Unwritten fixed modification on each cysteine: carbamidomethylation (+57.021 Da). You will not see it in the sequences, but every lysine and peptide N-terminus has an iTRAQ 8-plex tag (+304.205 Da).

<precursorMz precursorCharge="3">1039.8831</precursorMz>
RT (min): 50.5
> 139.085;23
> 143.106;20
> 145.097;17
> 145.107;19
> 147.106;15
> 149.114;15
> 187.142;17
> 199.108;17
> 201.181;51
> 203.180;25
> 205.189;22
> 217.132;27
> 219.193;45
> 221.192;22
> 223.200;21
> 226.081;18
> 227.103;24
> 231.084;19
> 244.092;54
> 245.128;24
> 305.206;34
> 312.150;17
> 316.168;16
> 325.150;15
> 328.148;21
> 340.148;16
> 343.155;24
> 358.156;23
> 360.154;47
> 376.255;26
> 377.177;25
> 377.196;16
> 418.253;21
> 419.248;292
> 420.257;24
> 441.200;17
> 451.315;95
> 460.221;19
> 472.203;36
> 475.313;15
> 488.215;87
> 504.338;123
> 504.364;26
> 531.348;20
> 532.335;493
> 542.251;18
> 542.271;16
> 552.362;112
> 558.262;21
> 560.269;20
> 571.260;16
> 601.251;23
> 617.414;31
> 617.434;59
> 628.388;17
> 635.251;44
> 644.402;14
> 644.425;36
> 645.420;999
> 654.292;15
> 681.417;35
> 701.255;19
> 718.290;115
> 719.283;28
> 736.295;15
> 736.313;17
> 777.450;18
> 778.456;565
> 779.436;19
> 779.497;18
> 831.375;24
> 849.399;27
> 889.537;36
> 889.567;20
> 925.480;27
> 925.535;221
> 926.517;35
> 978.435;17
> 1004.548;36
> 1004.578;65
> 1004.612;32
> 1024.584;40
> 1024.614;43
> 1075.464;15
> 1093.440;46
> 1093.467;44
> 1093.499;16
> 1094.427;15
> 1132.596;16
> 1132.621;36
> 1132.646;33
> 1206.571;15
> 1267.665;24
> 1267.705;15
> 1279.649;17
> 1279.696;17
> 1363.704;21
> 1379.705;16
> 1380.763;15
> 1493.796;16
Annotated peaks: y1 at 451.315 | y2 at 552.362 | y3 at 681.417 | y4 at 778.456 | y5 at 925.535 | y6 at 1024.584 | y8 at 1267.665 | y9 at 1380.763 | b1 at 419.248 | b2 at 532.335 | b3 at 645.420 | b5 at 889.537 | b6 at 1004.578 | b7 at 1132.621 | b8 at 1279.649 | b10 at 1493.796 | b3-NH3 at 628.388 | b9-NH3 at 1363.704 | a2 at 504.338 | a3 at 617.434 | internal PF-CO at 217.132 | internal DQ at 244.092 | internal PF at 245.128 | internal PET at 328.148 | internal IED-H2O at 340.148 | internal IED at 358.156 | internal PFD at 360.154 | internal EDLN at 472.203 | internal PFDQM[Oxidation]T at 736.295
Plausible peptides:
#1 NIIPFDQM[Oxidation]TIEDLNEVFPETK: near certain
Chemical formula: C126[13C]14H221N31[15N]2O44S
Theoretical neutral mass: 3116.6201 Da
Mass error: +2.4 ppm
Explained intensity: 66%
Protein match: ATP synthase subunit d, mitochondrial (ATP5PD, A0ABI8AKQ6)
Position in protein: 172-192
Measured neutral mass: 3116.627 Da

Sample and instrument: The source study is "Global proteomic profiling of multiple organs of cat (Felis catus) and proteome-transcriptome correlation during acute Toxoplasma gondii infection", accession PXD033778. Source species: Felis catus. Experimental condition: time: 7 days post-infection. Digestion of the proteins employed trypsin. Mass spectrometer used: TripleTOF 5600.